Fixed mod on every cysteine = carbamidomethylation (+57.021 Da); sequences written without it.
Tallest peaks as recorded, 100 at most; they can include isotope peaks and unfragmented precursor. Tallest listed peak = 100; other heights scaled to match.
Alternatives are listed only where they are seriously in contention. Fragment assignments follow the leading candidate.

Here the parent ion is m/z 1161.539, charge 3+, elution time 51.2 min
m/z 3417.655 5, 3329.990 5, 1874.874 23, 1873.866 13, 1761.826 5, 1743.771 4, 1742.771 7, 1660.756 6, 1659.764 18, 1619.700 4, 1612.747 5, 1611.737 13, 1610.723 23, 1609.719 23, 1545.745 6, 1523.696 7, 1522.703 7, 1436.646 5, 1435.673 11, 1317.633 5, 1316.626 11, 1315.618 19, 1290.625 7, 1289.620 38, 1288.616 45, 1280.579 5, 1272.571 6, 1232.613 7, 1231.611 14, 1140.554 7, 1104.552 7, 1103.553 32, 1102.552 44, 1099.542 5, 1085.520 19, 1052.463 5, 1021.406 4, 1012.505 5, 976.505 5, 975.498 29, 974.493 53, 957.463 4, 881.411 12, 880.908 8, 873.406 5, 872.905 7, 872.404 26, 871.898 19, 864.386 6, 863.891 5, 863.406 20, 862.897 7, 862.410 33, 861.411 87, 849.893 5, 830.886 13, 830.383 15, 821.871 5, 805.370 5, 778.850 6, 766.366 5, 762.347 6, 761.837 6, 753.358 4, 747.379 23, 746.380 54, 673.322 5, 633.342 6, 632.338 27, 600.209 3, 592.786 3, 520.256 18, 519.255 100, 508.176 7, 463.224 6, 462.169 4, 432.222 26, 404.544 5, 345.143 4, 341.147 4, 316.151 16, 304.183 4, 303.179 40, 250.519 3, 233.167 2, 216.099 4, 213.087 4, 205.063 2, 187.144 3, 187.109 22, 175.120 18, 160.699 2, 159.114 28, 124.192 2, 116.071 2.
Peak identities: 519.255 = y4; 861.411 = y7; 746.380 = y6; 974.493 = y8; 1288.616 = y11; 1102.552 = y9; 303.179 = y2; 1289.620 = y11 isotope; 862.410 = y7 isotope; 1103.553 = y9 isotope; 975.498 = y8 isotope; 159.114 = a2; 632.338 = y5; 432.222 = y3; 872.404 = b16-NH3++; 1609.719 = y14; 1610.723 = y14 isotope; 1874.874 = b17 isotope; 747.379 = y6 isotope; 187.109 = b2; 863.406 = y7 2nd isotope; 1085.520 = y9-NH3; 871.898 = b16-H2O++; 1315.618 = b12; 1659.764 = b15; 175.120 = y1; 520.256 = y4 isotope; 316.151 = b3; 830.383 = b15++; 1231.611 = y10; 1873.866 = b17; 1611.737 = y14 2nd isotope; 830.886 = b15++ isotope; 881.411 = b16++ isotope; 1316.626 = b12 isotope; 1435.673 = y12; 880.908 = b16++; 1522.703 = y13; 1523.696 = y13 isotope; 1104.552 = y9 2nd isotope; 872.905 = b16-NH3++ isotope; 1232.613 = y10 isotope; 1290.625 = y11 2nd isotope; 463.224 = b4; 761.837 = y13++; 1660.756 = b15 isotope; 633.342 = y5 isotope; 873.406 = b16-NH3++ 2nd isotope; 1317.633 = b12 2nd isotope; 1612.747 = y14 3rd isotope; 805.370 = y14++; 673.322 = b6-H2O; 976.505 = y8 2nd isotope; 1012.505 = b9; 821.871 = b15-NH3++; 1099.542 = b10; 345.143 = int(ESQ); 957.463 = y8-NH3; 216.099 = int(SQ); 304.183 = y2 isotope; 462.169 = int(M(+15.99)GEQ); 205.063 = int(M(+15.99)G)
Matches:
1. SVEFLDLAHSSESQETISSM(+15.99)GEQLDNLSEQR: very strong
Mods: oxidation on M20; Chemical formula: C143H228N40O59S; Explained intensity: 88%

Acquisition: organism=Homo sapiens. Fragmentation = HCD.